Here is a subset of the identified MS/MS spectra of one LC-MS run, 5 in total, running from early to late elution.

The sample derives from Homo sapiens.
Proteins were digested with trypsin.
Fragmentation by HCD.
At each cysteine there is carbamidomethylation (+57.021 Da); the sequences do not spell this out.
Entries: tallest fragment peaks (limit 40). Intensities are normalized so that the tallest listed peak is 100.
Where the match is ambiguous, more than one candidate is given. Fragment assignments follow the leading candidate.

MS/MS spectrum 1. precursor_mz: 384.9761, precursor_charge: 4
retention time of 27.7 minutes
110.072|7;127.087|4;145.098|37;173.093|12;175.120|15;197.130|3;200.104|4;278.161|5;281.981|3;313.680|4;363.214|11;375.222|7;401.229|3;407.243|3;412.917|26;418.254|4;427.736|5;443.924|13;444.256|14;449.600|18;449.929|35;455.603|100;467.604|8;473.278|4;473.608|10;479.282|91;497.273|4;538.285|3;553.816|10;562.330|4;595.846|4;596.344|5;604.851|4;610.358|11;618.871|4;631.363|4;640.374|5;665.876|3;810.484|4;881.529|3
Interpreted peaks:
* 110.072 = H immonium
* 145.098 = a2
* 173.093 = b2
* 175.120 = y1
* 200.104 = internal-AQ
* 278.161 = y4++
* 313.680 = y5++
* 363.214 = y6++
* 375.222 = y9+++
* 401.229 = y3-NH3
* 412.917 = y10+++
* 418.254 = y3
* 427.736 = y7++
* 455.603 = y11+++
* 479.282 = y12+++
* 497.273 = y8-NH3++
* 538.285 = y4-NH3
* 553.816 = y9-NH3++
* 562.330 = y9++
* 610.358 = y10-NH3++
* 618.871 = y10++
Call: TAQLLREVAHSRR (near certain)
Mods: none | Molecular formula: C64H113N25O19 | Error: +7.0 ppm | Explained intensity: 71% | Organism: Homo sapiens | Order not fixed by the main ion series: L5-R6, S11-R12

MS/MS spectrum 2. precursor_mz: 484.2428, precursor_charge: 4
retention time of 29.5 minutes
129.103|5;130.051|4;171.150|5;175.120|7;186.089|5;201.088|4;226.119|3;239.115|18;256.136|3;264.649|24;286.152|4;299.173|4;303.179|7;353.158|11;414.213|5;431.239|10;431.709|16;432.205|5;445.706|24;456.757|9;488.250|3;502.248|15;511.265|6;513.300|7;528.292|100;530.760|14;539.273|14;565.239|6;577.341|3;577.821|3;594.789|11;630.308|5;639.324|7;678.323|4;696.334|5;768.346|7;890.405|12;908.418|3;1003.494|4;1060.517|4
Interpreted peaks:
* 175.120 = y1
* 186.089 = internal-GQ
* 201.088 = internal-AE
* 226.119 = internal-PQ
* 239.115 = b2
* 256.136 = y4-NH3++
* 264.649 = y4++
* 286.152 = y2-NH3
* 299.173 = internal-LGQ
* 303.179 = y2
* 353.158 = b3
* 414.213 = y3-NH3
* 431.239 = y3
* 432.205 = b4-H2O
* 445.706 = b8-H2O++
* 502.248 = b9-H2O++
* 511.265 = y4-NH3
* 528.292 = y4
* 530.760 = b10-H2O++
* 565.239 = b5
* 594.789 = b11-H2O++
* 630.308 = b12-H2O++
* 639.324 = y5-H2O
* 678.323 = b6
* 890.405 = b8-H2O
* 908.418 = b8
* 1003.494 = b9-H2O
* 1060.517 = b10-H2O
Call: THNPDLTELGQAEPQQR (near certain)
Mods: none | Molecular formula: C80H128N26O30 | Error: +6.8 ppm | Explained intensity: 80% | Organism: Homo sapiens | Order not fixed by the main ion series: T1-H2, P4-D5, T7-E8, L9-E13

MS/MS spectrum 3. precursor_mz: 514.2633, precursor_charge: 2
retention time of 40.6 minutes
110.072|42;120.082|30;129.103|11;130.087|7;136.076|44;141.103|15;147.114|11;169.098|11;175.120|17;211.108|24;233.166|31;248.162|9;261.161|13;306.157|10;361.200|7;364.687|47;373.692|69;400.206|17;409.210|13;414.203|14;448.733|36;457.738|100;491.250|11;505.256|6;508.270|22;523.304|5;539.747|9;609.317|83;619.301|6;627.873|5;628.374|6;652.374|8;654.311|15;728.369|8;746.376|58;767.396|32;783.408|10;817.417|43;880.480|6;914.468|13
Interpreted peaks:
* 110.072 = H immonium
* 120.082 = F immonium
* 141.103 = internal-PA-CO
* 169.098 = internal-PA
* 175.120 = y1
* 211.108 = b2
* 306.157 = internal-PAH
* 361.200 = y2
* 364.687 = y5-H2O++
* 373.692 = y5++
* 400.206 = y6-H2O++
* 409.210 = y6++
* 448.733 = y7-H2O++
* 457.738 = y7++
* 505.256 = p-H2O++
* 508.270 = y3
* 609.317 = y4
* 728.369 = y5-H2O
* 746.376 = y5
* 817.417 = y6
* 914.468 = y7
Call: (ac)-APAHTFWR (near certain)
Mods: acetylation on the N-terminus | Molecular formula: C49H66N14O11 | Error: +8.3 ppm | Explained intensity: 73% | Organism: Homo sapiens | Order not fixed by the main ion series: none

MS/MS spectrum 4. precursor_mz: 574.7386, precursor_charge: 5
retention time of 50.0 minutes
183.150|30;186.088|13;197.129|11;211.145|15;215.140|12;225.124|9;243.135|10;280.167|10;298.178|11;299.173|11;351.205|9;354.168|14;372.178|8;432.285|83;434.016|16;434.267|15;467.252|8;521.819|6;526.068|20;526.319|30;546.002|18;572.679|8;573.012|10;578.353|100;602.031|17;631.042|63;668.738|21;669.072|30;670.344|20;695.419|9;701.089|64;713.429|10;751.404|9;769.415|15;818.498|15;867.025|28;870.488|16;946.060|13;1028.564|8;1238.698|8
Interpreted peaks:
* 183.150 = internal-PL-CO
* 186.088 = internal-GQ
* 197.129 = internal-VP
* 211.145 = internal-PL
* 215.140 = a2
* 225.124 = b2-H2O
* 243.135 = b2
* 280.167 = internal-PLS-H2O
* 298.178 = internal-PLS
* 299.173 = internal-LGQ
* 354.168 = b3-H2O
* 372.178 = b3
* 432.285 = y7++
* 467.252 = b4-H2O
* 546.002 = y14+++
* 578.353 = y15+++
* 602.031 = y16+++
* 631.042 = y17+++
* 668.738 = y18+++
* 669.072 = y18+++ isotope
* 670.344 = b6
* 701.089 = y19+++
* 713.429 = y12++
* 751.404 = b7-H2O
* 769.415 = b7
* 818.498 = y14++
* 867.025 = y15++
* 946.060 = y17++
Call: ELELGQVPLSAPPLPPRPDLPPRKPR (very likely)
Mods: none | Molecular formula: C131H217N37O35 | Error: +7.9 ppm | Explained intensity: 81% | Organism: Homo sapiens | Order not fixed by the main ion series: E1-L2, L4-Q6, P13-L14, P15-D19, L20-R26

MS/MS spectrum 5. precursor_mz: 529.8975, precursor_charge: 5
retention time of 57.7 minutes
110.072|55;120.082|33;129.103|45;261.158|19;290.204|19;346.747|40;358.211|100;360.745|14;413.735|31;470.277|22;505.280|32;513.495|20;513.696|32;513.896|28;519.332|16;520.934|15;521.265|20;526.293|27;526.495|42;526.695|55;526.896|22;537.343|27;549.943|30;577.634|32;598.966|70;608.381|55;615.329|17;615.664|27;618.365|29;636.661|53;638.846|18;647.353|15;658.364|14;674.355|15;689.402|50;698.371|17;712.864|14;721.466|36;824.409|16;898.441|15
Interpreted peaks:
* 110.072 = H immonium
* 120.082 = F immonium
* 129.103 = y1-H2O
* 261.158 = y3
* 358.211 = y4
* 360.745 = b7-H2O++
* 413.735 = y8++
* 470.277 = y9++
* 505.280 = y5
* 520.934 = y14+++
* 521.265 = y14+++ isotope
* 526.293 = p-H2O^5
* 526.495 = p-NH3^5
* 526.695 = p-NH3^5 isotope
* 526.896 = p-NH3^5 2nd isotope
* 537.343 = b5-NH3
* 549.943 = y15+++
* 598.966 = y16+++
* 608.381 = b6-NH3
* 618.365 = y6
* 636.661 = y17+++
* 638.846 = y12++
* 674.355 = y18+++
* 689.402 = y7
* 721.466 = b7-NH3
* 824.409 = y15++
Call: QLAKLAIIFSHM(ox)HAELHALFPGGK (near certain)
Mods: oxidation on M12 | Molecular formula: C123H193N33O30S | Error: +7.5 ppm | Explained intensity: 75% | Organism: Homo sapiens | Order not fixed by the main ion series: Q1-A6, H11-M12, H13-E15, G22-K24